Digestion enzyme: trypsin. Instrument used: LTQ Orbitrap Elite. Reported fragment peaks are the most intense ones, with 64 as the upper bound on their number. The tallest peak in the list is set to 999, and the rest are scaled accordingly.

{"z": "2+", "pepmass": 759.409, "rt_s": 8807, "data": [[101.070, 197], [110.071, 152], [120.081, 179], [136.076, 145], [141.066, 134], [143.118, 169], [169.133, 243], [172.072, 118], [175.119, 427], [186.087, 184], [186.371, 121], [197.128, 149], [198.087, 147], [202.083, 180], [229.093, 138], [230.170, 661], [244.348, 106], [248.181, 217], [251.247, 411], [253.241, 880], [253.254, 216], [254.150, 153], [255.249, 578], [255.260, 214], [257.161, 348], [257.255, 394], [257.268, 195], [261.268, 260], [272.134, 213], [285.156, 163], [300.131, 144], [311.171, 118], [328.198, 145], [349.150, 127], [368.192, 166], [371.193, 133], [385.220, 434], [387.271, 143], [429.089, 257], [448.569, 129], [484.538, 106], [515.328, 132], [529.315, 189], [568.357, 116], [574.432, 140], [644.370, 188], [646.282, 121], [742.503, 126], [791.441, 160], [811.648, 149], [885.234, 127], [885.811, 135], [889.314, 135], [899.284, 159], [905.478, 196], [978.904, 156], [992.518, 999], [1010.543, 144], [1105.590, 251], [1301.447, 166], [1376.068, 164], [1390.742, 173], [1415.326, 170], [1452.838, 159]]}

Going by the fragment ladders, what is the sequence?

Precursor m/z 759.409 at 2+ works out to 1516.803 Da neutral mass.

We read the y series from the C-terminus, starting from water plus a proton (19.018):
y1 175.119: +156.101 = R
y3 387.271: +212.152 = maybe L/I + V; order not shown
y4 515.328: +128.057 = Q
y5 644.370: +129.042 = E
y6 791.441: +147.071 = F
y7 905.478: +114.037 = N
y8 992.518: +87.040 = S
y9 1105.590: +113.072 = L/I
Interval from the last y ion to the full peptide (MH+): 412.22 = a gap, not read here

With a proton (1.007) as the starting point, the b ladder from the N-terminus reads:
b? 186.087: +185.080 = maybe A + N, or G + Q; order not shown
b? 300.131: +114.044 = perhaps N, or G + G

The complement of y 1105.590 lies 113.10 from b 300.131: L/I

Putting the steps together: {185.080}{114.044}LLSNFEQ{212.152}R. This is not a full sequence. Each L may be isoleucine.

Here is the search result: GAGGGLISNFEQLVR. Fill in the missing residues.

- GAG: calculated 185.080, observed 185.080
- GG: calculated 114.043, observed 114.044
- LV: calculated 212.152, observed 212.152
Peptide mass: 1516.800 Da (calculated).

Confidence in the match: very strong
Ions assigned:
175.119 y1
387.271 y3
515.328 y4
644.370 y5
791.441 y6
905.478 y7
992.518 y8
1105.590 y9
186.087 b3
300.131 b5
257.161 y2-NH3
101.070 a2
272.134 a5
172.072 GGG internal
285.156 GGGL internal
349.150 SNF internal
371.193 EQL internal
120.081 F immonium